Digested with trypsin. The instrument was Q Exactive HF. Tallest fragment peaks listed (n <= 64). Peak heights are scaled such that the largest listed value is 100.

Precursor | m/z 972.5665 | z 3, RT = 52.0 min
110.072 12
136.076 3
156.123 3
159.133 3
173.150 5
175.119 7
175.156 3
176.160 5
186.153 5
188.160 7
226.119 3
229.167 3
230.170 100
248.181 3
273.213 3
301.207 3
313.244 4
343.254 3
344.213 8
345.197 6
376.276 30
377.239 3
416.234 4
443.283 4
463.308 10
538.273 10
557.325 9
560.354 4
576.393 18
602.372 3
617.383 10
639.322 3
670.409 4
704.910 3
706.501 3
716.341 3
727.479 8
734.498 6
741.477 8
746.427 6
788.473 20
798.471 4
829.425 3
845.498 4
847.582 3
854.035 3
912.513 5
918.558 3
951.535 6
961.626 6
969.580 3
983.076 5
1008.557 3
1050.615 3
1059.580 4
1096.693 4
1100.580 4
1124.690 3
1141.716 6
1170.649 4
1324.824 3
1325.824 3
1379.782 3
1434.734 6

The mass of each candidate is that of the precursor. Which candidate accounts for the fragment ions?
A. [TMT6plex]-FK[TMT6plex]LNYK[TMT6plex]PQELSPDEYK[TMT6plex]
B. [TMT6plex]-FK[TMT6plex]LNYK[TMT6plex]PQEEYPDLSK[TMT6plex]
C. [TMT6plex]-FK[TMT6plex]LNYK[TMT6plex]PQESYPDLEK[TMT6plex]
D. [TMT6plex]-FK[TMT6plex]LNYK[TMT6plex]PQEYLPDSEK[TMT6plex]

[TMT6plex]-FK[TMT6plex]LNYK[TMT6plex]PQEEYPDLSK[TMT6plex], option B.

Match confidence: confident
Explained peaks:
  136.076 immonium Y
  230.170 cleaved tag
  376.276 y1
  377.239 b1
  463.308 y2
  576.393 y3
  706.501 a2
  734.498 b2
  741.477 b6^2
  788.473 y5
  847.582 b3
  854.035 b8^2
  918.558 b9^2
  951.535 y6
  961.626 b4
  983.076 b10^2
  1096.693 a5
  1124.690 b5
  1170.649 b13^2
  1434.734 y10
Further peaks fit a co-eluting peptide: [TMT6plex]-DAGEGGLSLAVEGPSK[TMT6plex], 2+, precursor 973.04. Ions: b2 416.234, y4 617.383, b6 716.341, y5 746.427, b7 829.425, y6 845.498, b10 1100.580